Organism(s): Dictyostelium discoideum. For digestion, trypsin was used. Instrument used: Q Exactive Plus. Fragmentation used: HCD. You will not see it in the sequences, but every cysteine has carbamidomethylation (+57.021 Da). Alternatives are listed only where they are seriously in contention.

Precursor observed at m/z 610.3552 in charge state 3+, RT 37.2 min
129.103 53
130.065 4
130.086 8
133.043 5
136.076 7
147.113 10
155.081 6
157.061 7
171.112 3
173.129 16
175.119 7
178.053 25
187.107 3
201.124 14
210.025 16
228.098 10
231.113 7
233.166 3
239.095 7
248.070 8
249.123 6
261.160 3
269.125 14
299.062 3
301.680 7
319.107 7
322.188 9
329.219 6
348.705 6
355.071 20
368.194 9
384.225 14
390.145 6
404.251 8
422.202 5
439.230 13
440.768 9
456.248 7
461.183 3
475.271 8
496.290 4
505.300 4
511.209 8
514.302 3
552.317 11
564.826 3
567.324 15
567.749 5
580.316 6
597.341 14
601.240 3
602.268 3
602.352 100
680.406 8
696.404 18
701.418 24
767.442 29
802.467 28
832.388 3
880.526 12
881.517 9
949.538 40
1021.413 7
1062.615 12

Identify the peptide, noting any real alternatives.
SLKPGNVAIFTVPTTGVK, probability 99%

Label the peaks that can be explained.
y1-H2O at 129.103 | y1-NH3 at 130.086 | y1 at 147.113 | internal-PG at 155.081 | internal-VA at 171.112 | a2 at 173.129 | b2 at 201.124 | internal-FT-H2O at 231.113 | internal-IF-CO at 233.166 | internal-FT at 249.123 | internal-IF at 261.160 | internal-PGN at 269.125 | y6++ at 301.680 | b3 at 329.219 | b7++ at 348.705 | internal-PGNV at 368.194 | b8++ at 384.225 | y4 at 404.251 | internal-PGNVA at 439.230 | b9++ at 440.768 | internal-PTTGV at 456.248 | y9++ at 475.271 | y5 at 505.300 | b10++ at 514.302 | internal-PGNVAI at 552.317 | b11++ at 564.826 | b6-NH3 at 580.316 | b6 at 597.341 | y6 at 602.352 | b7 at 696.404 | y7 at 701.418 | b8 at 767.442 | y8 at 802.467 | b9 at 880.526 | y9 at 949.538 | y10 at 1062.615

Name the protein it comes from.
Sulfide:quinone oxidoreductase, mitochondrial (sqor, Q54DK1), residues 186 to 203.

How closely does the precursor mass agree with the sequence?
From the calculated m/z, 610.3559, an error of -1.1 ppm follows.

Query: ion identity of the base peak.
m/z 602.352 represents y6, namely the last 6 residues (PTTGVK), charge 1+.